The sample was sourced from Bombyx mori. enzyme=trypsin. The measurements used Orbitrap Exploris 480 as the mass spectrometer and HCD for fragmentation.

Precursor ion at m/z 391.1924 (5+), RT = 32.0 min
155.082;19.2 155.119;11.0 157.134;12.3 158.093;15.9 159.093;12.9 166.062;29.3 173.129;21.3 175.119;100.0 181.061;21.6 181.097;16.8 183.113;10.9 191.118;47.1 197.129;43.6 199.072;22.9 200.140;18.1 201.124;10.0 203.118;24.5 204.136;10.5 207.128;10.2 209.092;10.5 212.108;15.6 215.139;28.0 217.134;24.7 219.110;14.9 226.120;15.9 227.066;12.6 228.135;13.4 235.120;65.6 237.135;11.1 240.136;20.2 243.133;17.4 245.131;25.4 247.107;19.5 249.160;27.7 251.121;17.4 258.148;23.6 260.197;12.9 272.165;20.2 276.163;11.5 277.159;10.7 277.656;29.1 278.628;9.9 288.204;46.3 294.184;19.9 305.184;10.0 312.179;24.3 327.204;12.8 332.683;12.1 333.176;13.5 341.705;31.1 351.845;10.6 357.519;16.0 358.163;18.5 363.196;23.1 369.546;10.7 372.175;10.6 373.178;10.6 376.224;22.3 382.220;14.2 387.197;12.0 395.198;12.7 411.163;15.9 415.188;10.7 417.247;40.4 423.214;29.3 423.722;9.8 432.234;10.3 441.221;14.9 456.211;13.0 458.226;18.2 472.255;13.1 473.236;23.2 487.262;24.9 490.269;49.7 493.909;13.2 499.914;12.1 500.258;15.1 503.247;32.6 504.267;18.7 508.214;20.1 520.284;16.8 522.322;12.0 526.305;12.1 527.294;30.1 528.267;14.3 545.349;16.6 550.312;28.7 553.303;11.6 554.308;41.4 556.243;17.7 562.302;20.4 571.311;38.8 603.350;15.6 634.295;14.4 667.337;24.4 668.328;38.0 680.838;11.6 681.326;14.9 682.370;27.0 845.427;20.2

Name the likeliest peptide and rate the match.
- IEDPHTGDNKYQHEIR [99%]

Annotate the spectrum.
  158.093 y1-NH3
  175.119 y1
  215.139 a2
  243.133 b2
  277.656 y4++
  288.204 y2
  332.683 y5-H2O++
  333.176 y5-NH3++
  358.163 b3
  363.196 y8+++
  411.163 internal HTGD
  417.247 y3
  423.214 y6++
  487.262 y7++
  499.914 y12+++
  508.214 internal PHTGD
  554.308 y4
  680.838 y11++
  682.370 y5
  845.427 y6